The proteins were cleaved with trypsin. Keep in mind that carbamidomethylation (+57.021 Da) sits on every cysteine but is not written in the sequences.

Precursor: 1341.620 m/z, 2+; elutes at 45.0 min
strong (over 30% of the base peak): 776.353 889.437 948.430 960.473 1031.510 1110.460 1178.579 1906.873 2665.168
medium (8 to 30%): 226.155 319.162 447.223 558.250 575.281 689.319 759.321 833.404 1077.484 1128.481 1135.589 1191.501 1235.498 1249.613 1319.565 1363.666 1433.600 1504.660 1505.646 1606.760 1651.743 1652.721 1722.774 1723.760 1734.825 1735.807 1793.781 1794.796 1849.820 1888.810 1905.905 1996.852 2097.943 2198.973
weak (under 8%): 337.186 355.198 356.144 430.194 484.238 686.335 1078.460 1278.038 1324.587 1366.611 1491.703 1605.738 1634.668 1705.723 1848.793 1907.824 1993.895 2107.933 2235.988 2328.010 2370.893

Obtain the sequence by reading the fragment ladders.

The precursor, m/z 1341.620 with charge state 2+, has neutral mass 2681.225 Da.

y-ion series, C-terminus onward, starting at 19.018 (water plus a proton):
y 319.162: +300.144 = an unresolved gap
y 447.223: +128.061 = Q
y 575.281: +128.058 = Q
y 689.319: +114.038 = N
y 776.353: +87.034 = S
y 889.437: +113.084 = L/I
y 960.473: +71.036 = A
y 1031.510: +71.037 = A
y 1178.579: +147.069 = F
y 1249.613: +71.034 = A
y 1363.666: +114.053 = N
y 1734.825: +371.159 = an unresolved gap
Step from the last y ion to MH+: 947.41 = an unresolved gap

The b series is read from the N-terminus and starts from a proton (1.007):
b2 226.155: +225.148 = a gap that could be K + P
b3 355.198: +129.043 = E
b4 484.238: +129.040 = E
b6 686.335: +202.097 = a gap that could be A + M, or T + T
b7 833.404: +147.069 = F
b8 948.430: +115.026 = D
b9 1077.484: +129.054 = E
b 1504.660: +427.176 = an unresolved gap
b 1651.743: +147.083 = F
b 1722.774: +71.031 = A

Across the two ladders, b 1077.484 to the complement of y 1363.666: 242.09 = a gap that could be N + Q

These singly charged ions give only part of the sequence: {225.148}EE{202.097}FDE{242.09}NAFAALSNQQ{300.144}. Any L could be I.

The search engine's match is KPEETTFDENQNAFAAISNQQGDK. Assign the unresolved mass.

The gap of 225.148 is KP, calculated 225.148.
The gap of 202.097 is TT, calculated 202.095.
The gap of 242.09 is NQ, calculated 242.102.
The gap of 300.144 is GDK, calculated 300.143.
Peptide mass: 2681.221 Da (calculated).

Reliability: 0.99
Fragment matches: 226.16 (b2+) | 319.16 (y3+) | 337.19 (b3-H2O+) | 355.20 (b3+) | 356.14 (int PEE) | 430.19 (y4-NH3+) | 447.22 (y4+) | 484.24 (b4+) | 558.25 (y5-NH3+) | 575.28 (y5+) | 686.34 (b6+) | 689.32 (y6+) | 759.32 (y7-NH3+) | 776.35 (y7+) | 833.40 (b7+) | 889.44 (y8+) | 948.43 (b8+) | 960.47 (y9+) | 1031.51 (y10+) | 1077.48 (b9+) | 1178.58 (y11+) | 1191.50 (b10+) | 1249.61 (y12+) | 1319.57 (b11+) | 1363.67 (y13+) | 1433.60 (b12+) | 1491.70 (y14+) | 1504.66 (b13+) | 1605.74 (y15+) | 1634.67 (b14-NH3+) | 1651.74 (b14+) | 1705.72 (b15-NH3+) | 1722.77 (b15+) | 1734.83 (y16+) | 1793.78 (b16+) | 1849.82 (y17+) | 1906.87 (b17+) | 1993.90 (b18+) | 2097.94 (y19+) | 2107.93 (b19+) | 2198.97 (y20+) | 2235.99 (b20+) | 2328.01 (y21+)